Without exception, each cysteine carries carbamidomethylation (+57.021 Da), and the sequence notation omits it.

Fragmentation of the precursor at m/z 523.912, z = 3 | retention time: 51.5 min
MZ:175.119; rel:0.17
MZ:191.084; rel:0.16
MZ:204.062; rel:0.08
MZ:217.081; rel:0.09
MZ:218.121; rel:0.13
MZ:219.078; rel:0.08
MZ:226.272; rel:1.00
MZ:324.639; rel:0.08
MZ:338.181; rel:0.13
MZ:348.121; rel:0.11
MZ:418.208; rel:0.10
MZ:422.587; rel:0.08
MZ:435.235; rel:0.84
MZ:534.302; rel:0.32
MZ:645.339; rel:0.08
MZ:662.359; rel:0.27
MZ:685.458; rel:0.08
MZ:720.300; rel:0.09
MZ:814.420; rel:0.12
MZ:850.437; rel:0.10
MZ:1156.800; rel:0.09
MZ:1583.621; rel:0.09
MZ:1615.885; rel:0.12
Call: MSEVGSESTQVPYR (99%)
PTMs: none | Cleavages seen: 8 of 13 | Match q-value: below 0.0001 | Neutral mass: 1568.714 Da | Order not fixed by the main ion series: M1-S2, V4-E7, S8-T9
Identified fragments: y3 (435.235); y4 (534.302); y5 (662.359); y1 (175.119); a2 (191.084); y2 (338.181); y3 2+ (218.121); b3 (348.121); y7 (850.437); y3-NH3 (418.208); int SE (217.081); y5-NH3 (645.339); b2 (219.078)

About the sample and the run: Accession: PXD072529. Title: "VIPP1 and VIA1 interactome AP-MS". Organisms in this study: Synechocystis sp. PCC 6803 and Chlamydomonas reinhardtii. Digitonin lysis, anti-VIPP1 (Protein A Dynabeads) or anti-FLAG M2 immunoprecipitation, SDS-PAGE, in-gel reduction, alkylation and trypsin digestion; nano-LC C18 with Orbitrap Exploris 480 FAIMS DDA or Orbitrap Astral DIA. Conditions of this sample: extract: co-immunoprecipitation eluate, in-gel trypsin digest. The enzyme used for digestion was trypsin. Fragmentation was carried out by HCD.